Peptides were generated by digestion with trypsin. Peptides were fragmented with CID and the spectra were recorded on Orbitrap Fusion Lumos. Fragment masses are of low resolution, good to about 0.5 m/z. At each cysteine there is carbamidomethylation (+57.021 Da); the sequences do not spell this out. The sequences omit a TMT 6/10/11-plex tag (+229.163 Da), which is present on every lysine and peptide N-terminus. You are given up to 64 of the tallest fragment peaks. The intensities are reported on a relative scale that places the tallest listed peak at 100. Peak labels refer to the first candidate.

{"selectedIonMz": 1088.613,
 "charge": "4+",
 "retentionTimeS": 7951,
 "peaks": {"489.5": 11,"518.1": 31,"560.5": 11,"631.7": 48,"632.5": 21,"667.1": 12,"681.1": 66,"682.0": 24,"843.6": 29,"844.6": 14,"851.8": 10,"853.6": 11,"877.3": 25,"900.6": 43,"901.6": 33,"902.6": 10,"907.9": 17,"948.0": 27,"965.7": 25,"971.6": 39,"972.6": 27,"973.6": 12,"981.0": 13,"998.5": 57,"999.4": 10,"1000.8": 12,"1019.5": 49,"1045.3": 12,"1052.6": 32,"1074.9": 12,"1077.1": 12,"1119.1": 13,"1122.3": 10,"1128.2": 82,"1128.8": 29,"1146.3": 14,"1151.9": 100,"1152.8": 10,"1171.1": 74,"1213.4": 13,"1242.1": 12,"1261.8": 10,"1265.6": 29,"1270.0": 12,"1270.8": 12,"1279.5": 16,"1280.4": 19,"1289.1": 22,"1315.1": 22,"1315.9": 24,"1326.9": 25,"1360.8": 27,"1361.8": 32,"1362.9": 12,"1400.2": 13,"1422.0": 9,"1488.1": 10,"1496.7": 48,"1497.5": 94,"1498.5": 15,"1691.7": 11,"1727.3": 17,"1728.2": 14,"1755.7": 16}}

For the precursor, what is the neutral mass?
Computed: 4350.423 Da. Method: (m/z − 1.00728) × 4.

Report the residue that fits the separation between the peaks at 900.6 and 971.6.
The spacing of 71.0 matches alanine (A), whose residue mass is 71.0.

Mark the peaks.
- 489.5: y2
- 560.5: y3
- 843.6: y6
- 900.6: y7
- 971.6: y8
- 1270.0: y21 2+
- 1496.7: y26 2+
- 518.1: b5 2+
- 1261.8: b7
- 1360.8: b8
- 681.1: b8 2+
- 1000.8: b15 2+
- 1279.5: b18 2+
- 1315.1: b19 2+
- 631.7: b7 2+ or y4
- 844.6: y6 iso1
- 972.6: y8 iso1

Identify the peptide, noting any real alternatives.
KQGFDLNVPGGEIDASLKAPDVDVNIAGPDAALK (confidence 99%)